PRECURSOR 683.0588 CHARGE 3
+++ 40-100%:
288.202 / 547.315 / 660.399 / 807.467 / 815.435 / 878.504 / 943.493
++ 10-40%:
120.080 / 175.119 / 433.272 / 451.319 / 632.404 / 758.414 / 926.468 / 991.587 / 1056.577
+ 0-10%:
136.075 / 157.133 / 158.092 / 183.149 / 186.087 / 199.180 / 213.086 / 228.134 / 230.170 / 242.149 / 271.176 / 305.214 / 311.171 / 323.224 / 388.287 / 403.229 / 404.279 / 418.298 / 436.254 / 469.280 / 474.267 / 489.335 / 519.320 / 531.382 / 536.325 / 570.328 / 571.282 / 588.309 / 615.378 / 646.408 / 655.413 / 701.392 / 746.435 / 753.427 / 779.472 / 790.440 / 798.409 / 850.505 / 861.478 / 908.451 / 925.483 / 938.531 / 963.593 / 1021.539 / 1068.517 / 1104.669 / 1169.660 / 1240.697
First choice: [TMTpro]-QNLFAIIQGGLNADLR, firm, 99%
Formula: C85[13C]7H152N24[15N]2O26; Precursor mass error: -0.0 ppm; Bonds covered: 15 of 15; Source protein: Queuine tRNA-ribosyltransferase catalytic subunit 1 (Qtrt1, Q9JMA2); Protein positions: 195-210
Labelled peaks:
175.119 → y_1
288.202 → y_2
403.229 → y_3
474.267 → y_4
588.309 → y_5
701.392 → y_6
758.414 → y_7
815.435 → y_8
943.493 → y_9
1056.577 → y_10
1169.660 → y_11
1240.697 → y_12
433.272 → b_1
547.315 → b_2
660.399 → b_3
807.467 → b_4
878.504 → b_5
991.587 → b_6
1104.669 → b_7
158.092 → y_1-17
271.176 → y_2-17
571.282 → y_5-17
798.409 → y_8-17
925.483 → y_9-18
926.468 → y_9-17
790.440 → b_4-17
861.478 → b_5-17
519.320 → a_2
632.404 → a_3
779.472 → a_4
850.505 → a_5
963.593 → a_6
186.087 → internal-QG
228.134 → internal-NL
242.149 → internal-IQ
120.080 → imm F
305.214 → intact tag

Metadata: Organism(s): Mus musculus. Sample details: material: chondrocytes; extract: total protein (unenriched); fraction: 11. The sample was digested using trypsin. MS/MS acquired on Orbitrap Fusion Lumos.